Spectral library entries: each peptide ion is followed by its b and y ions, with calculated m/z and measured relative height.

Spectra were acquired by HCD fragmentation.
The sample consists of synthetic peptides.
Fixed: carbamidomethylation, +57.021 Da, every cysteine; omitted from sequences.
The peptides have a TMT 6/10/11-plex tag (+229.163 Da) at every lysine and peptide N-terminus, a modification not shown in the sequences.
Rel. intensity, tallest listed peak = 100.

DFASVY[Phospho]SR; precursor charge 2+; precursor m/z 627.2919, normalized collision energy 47
> 345.197 [100] b1
> 175.119 [96] y1
> 650.335 [58] b4
> 563.303 [47] b3
> 492.266 [39] b2
> 262.151 [25] y2
> 909.387 [17] y7
> 505.181 [12] y3
> 691.281 [11] y5
> 749.403 [9] b5
> 604.249 [7] y4
> 762.318 [7] y6
> 346.144 [1] y5^2+

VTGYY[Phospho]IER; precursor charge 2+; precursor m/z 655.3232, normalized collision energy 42
> 175.119 [100] y1
> 650.371 [74] b4
> 329.239 [41] b1
> 893.401 [34] b5
> 981.408 [28] y7
> 487.308 [25] b3
> 430.286 [16] b2
> 880.360 [15] y6
> 304.162 [12] y2
> 417.246 [7] y3
> 1006.485 [6] b6
> 660.275 [5] y4
> 823.339 [4] y5

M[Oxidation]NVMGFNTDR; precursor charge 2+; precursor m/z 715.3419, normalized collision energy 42
> 175.119 [100] y1
> 290.146 [9] y2
> 709.326 [8] y6
> 840.367 [7] y7
> 1053.478 [7] y9
> 391.194 [5] y3
> 491.249 [5] b2
> 377.206 [3] b1
> 505.237 [3] y4
> 590.317 [3] b3
> 652.305 [3] y5
> 778.379 [3] b5
> 939.435 [3] y8
> 1140.538 [2] b8
> 721.357 [1] b4

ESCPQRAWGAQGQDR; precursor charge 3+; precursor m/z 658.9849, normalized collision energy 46
> 606.275 [100] b3
> 175.119 [90] y1
> 731.343 [61] y7
> 988.460 [47] y9
> 917.422 [43] y8
> 446.245 [30] b2
> 359.213 [29] b1
> 651.317 [26] b9^2+
> 674.322 [16] y6
> 831.387 [16] b5
> 475.226 [15] y4
> 494.248 [12] b6^2+
> 808.871 [10] y14^2+
> 686.835 [9] b10^2+
> 603.284 [8] y5
> 290.146 [7] y2
> 685.340 [7] y12^2+
> 622.806 [5] b8^2+
> 750.864 [5] b11^2+
> 765.355 [5] y13^2+
> 900.918 [5] b14^2+
> 529.766 [4] b7^2+

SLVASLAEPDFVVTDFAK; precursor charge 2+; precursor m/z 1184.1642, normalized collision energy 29
> 1000.588 [100] b8
> 1367.741 [90] y10
> 871.545 [38] b7
> 529.355 [33] b3
> 594.381 [33] y3
> 800.508 [33] b6
> 600.392 [29] b4
> 687.424 [29] b5
> 1567.821 [29] y12
> 376.276 [19] y1
> 430.286 [19] b2
> 810.456 [19] y5
> 1155.661 [19] y8
> 1496.783 [19] y11
> 909.524 [14] y6
> 1212.667 [14] b10
> 1767.937 [14] y14
> 1838.974 [14] y15
> 317.202 [10] b1
> 447.313 [10] y2
> 709.408 [10] y4
> 1458.804 [10] b12
> 1680.905 [10] y13
> 1773.947 [10] b15
> 1008.593 [5] y7
> 1359.736 [5] b11
> 1557.873 [5] b13

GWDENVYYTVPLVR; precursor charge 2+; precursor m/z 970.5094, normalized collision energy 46
> 175.119 [100] y1
> 831.383 [95] b5
> 588.298 [87] b3
> 287.192 [46] b1
> 717.341 [38] b4
> 484.324 [35] y4
> 930.452 [35] b6
> 473.271 [17] b2
> 1093.515 [13] b7
> 274.187 [9] y2
> 583.393 [9] y5
> 684.440 [4] y6
> 847.504 [4] y7
> 1010.567 [4] y8
> 387.271 [3] y3
> 1223.678 [2] y10
> 1256.578 [2] b8
> 1352.721 [2] y11
> 1109.635 [1] y9

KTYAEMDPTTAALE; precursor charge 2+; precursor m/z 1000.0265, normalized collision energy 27
> 649.347 [100] b7^2+
> 869.958 [85] b12^2+
> 834.439 [48] b11^2+
> 798.921 [25] b10^2+
> 1297.686 [21] b7
> 926.500 [19] b13^2+
> 748.397 [16] b9^2+
> 702.367 [12] y7
> 261.145 [8] y2
> 697.873 [5] b8^2+
> 1051.619 [5] b5
> 1182.659 [5] b6
> 587.428 [4] b1
> 922.576 [3] b4
> 148.060 [2] y1
> 332.182 [2] y3
> 504.266 [2] y5
> 851.539 [2] b3
> 1495.787 [2] b9
> 403.219 [1] y4
> 688.476 [1] b2
> 817.394 [1] y8

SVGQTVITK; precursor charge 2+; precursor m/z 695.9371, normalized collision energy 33
> 477.323 [100] y2
> 376.276 [96] y1
> 975.604 [81] y7
> 801.467 [78] b6
> 416.271 [75] b2
> 317.202 [74] b1
> 590.407 [72] y3
> 790.524 [64] y5
> 702.398 [56] b5
> 914.551 [55] b7
> 601.351 [53] b4
> 689.476 [45] y4
> 1074.672 [36] y8
> 473.292 [28] b3
> 1015.599 [25] b8
> 918.582 [14] y6

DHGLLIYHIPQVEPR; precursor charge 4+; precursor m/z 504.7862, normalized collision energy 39
> 383.226 [100] b5^2+
> 725.394 [90] y6
> 272.172 [77] y2
> 326.684 [43] b4^2+
> 765.446 [31] b5
> 652.362 [30] b4
> 539.278 [28] b3
> 241.632 [27] b2^2+
> 439.768 [27] b6^2+
> 878.530 [27] b6
> 270.142 [26] b3^2+
> 363.201 [26] y6^2+
> 500.283 [26] y4
> 628.341 [22] y5
> 1041.593 [18] b7
> 345.197 [15] b1
> 175.119 [11] y1
> 482.256 [8] b2
> 838.478 [8] y7
> 401.214 [5] y3
> 521.300 [5] b7^2+
> 589.830 [5] b8^2+
> 975.537 [3] y8
> 393.556 [2] b8^3+
> 1138.600 [2] y9
> 646.372 [1] b9^2+

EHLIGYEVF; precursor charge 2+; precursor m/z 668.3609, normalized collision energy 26
> 536.287 [100] b7^2+
> 585.821 [26] b8^2+
> 722.440 [13] b4
> 1071.567 [11] b7
> 390.234 [9] b5^2+
> 471.766 [9] b6^2+
> 609.356 [9] b3
> 779.461 [6] b5
> 942.525 [5] b6
> 265.155 [4] y2
> 496.272 [4] b2
> 166.086 [3] y1
> 361.724 [3] b4^2+
> 1170.636 [1] b8

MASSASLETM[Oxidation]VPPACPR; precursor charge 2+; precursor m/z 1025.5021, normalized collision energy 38
> 697.345 [100] y6
> 361.211 [57] b1
> 764.381 [40] b6
> 432.248 [36] b2
> 606.312 [31] b4
> 1006.508 [31] b8
> 677.349 [29] b5
> 519.280 [25] b3
> 272.172 [21] y2
> 877.465 [21] b7
> 175.119 [20] y1
> 1107.555 [20] b9
> 600.292 [14] y5
> 796.413 [12] y7
> 1254.591 [5] b10

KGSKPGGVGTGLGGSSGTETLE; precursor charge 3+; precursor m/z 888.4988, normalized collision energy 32
> 864.043 [100] b12^2+
> 1151.652 [94] b19^2+
> 261.145 [80] y2
> 964.580 [77] b15^2+
> 544.873 [66] b4^2+
> 699.955 [60] b8^2+
> 892.554 [57] b13^2+
> 1087.131 [57] b18^2+
> 921.064 [54] b14^2+
> 1036.607 [54] b17^2+
> 1202.176 [51] b20^2+
> 1008.096 [49] b16^2+
> 778.990 [40] b10^2+
> 807.501 [40] b11^2+
> 148.060 [34] y1
> 362.192 [23] y3
> 728.466 [23] b9^2+
> 650.421 [17] b7^2+
> 587.428 [14] b1
> 621.911 [9] b6^2+
> 491.235 [6] y4
> 731.482 [3] b3
> 736.336 [3] y7
> 937.411 [3] y10